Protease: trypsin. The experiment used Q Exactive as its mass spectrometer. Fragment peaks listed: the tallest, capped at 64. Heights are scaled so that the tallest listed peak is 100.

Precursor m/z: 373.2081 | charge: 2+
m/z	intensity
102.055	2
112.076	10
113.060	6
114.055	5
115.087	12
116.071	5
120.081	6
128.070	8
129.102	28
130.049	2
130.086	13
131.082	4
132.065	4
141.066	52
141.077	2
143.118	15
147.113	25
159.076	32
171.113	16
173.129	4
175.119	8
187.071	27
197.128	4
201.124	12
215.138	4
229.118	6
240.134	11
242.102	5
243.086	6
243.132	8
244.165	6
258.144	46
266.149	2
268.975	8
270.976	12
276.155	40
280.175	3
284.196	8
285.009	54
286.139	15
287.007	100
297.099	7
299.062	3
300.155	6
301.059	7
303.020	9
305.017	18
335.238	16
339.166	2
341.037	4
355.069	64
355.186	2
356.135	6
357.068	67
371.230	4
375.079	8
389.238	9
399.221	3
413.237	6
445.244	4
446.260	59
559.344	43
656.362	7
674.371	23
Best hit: ADLGIEK
Estimated probability: 99%
Mods: none; Chemical formula: C32H56N8O12; Calculated monoisotopic mass: 744.4018 Da; Error: -0.2 ppm; Backbone bonds with an ion: 6 of 6; Protein: FK506-binding protein 2 (fpr2, Q4WHX4)
Peak labels:
446.260 y4
258.144 y2-H2O
559.344 y5
276.155 y2
159.076 a2
129.102 y1-H2O
187.071 b2
147.113 y1
674.371 y6
286.139 int(DLG)
130.086 y1-NH3
389.238 y3
284.196 int(LGI)
656.362 y6-H2O
300.155 b3
413.237 int(LGIE)
371.230 y3-H2O
280.175 y5²⁺
399.221 int(DLGI)
102.055 immonium E
339.166 b4-H2O